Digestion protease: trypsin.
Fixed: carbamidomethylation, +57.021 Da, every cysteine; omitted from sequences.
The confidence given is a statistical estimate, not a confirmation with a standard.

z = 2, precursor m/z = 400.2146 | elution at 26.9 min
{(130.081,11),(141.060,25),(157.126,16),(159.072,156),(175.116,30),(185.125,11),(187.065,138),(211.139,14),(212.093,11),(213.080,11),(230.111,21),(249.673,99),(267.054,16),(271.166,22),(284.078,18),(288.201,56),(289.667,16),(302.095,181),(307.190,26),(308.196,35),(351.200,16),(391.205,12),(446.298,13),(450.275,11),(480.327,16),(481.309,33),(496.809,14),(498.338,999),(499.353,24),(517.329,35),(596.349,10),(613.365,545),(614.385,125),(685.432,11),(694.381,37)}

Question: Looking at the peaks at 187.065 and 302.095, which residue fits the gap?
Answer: The residue mass of aspartate (D) is 115.027, which matches the gap of 115.030.

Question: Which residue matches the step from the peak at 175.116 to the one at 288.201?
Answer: A gap of 113.085 fits leucine or isoleucine (L/I), residue mass 113.084.

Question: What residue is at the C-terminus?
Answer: Arginine, i.e. R.

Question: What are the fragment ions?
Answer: 175.116 y(1), 288.201 y(2), 498.338 y(4), 249.673 y(4)^2+, 613.365 y(5), 307.190 y(5)^2+, 187.065 b(2), 302.095 b(3), 480.327 y(4)-H2O, 481.309 y(4)-NH3, 596.349 y(5)-NH3, 284.078 b(3)-H2O, 159.072 a(2), 391.205 precursor-H2O^2+, 211.139 internal-PI

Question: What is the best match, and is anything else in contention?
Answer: DADPILR (prob. 0.98)

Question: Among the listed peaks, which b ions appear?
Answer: b2 and b3.

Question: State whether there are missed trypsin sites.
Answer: Zero.

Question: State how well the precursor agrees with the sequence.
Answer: The deviation from the calculated m/z of 400.2191 is -11.1 ppm.